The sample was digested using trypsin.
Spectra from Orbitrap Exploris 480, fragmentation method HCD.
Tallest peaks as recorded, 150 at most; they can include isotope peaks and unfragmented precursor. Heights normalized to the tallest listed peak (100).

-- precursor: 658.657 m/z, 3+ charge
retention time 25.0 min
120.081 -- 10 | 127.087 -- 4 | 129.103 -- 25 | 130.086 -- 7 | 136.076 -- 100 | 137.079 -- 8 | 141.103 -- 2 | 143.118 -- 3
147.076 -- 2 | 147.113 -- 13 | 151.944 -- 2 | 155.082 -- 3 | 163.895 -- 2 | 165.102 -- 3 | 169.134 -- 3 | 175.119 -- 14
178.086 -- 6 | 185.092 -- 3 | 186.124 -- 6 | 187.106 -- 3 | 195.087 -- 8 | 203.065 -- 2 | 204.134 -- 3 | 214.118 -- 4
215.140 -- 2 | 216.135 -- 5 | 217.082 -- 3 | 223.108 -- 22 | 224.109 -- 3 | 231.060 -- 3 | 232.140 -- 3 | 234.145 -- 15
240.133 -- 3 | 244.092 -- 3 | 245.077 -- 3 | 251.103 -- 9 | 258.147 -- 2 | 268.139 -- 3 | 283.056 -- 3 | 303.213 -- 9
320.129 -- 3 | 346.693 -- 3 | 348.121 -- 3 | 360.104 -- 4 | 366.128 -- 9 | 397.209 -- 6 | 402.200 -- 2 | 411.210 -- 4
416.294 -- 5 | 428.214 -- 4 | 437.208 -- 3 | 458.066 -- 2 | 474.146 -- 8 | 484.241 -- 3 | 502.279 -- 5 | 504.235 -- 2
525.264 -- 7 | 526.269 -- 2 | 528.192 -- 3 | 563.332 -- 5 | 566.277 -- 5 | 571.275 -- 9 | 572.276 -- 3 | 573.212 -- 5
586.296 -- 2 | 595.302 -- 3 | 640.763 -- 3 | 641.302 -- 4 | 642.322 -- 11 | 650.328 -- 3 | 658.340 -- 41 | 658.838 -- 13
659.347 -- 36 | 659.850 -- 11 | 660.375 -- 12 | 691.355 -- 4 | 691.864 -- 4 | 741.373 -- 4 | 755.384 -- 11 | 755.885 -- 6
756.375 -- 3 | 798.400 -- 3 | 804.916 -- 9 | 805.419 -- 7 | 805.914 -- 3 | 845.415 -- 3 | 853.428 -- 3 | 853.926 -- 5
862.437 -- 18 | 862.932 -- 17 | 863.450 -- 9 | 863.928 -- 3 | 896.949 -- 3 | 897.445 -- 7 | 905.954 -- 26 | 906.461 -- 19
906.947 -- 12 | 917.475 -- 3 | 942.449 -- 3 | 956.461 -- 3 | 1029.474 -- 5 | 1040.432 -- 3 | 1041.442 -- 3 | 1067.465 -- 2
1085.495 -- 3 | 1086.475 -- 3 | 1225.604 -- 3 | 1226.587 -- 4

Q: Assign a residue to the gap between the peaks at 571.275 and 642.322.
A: The two peaks differ by 71.047; this matches alanine (A), residue mass 71.037.

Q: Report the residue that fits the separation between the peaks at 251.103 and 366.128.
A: The separation is 115.025, consistent with aspartate (D) at residue mass 115.027.

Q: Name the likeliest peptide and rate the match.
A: {"YSDVQRPVSGSGVASSYSK": "99%"}

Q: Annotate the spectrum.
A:
147.113  y1
234.145  y2
397.209  y3
484.241  y4
571.275  y5
642.322  y6
741.373  y7
798.400  y8
942.449  y10
1029.474  y11
1225.604  y13
691.355  y14^2+
755.384  y15^2+
804.916  y16^2+
862.437  y17^2+
905.954  y18^2+
251.103  b2
366.128  b3
129.103  y1-H2O
130.086  y1-NH3
216.135  y2-H2O
853.428  y17-H2O^2+
853.926  y17-NH3^2+
896.949  y18-H2O^2+
897.445  y18-NH3^2+
348.121  b3-H2O
223.108  a2
187.106  internal VS
203.065  internal SD
240.133  internal VAS-H2O
258.147  internal VAS
428.214  internal PVSGS
136.076  immonium Y
137.079  immonium Y isotope
224.109  a2 isotope
572.276  y5 isotope
755.885  y15^2+ isotope
805.419  y16^2+ isotope
805.914  y16^2+ 2nd isotope
862.932  y17^2+ isotope
906.461  y18^2+ isotope

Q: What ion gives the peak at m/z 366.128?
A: mz=366.128; ion=b3; description=the first 3 residues (YSD), charge 1+

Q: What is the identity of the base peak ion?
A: The m/z 136.076 peak is immonium Y, meaning the immonium ion of tyrosine.

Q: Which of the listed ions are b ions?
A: b2 and b3.

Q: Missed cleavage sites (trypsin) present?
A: No, none.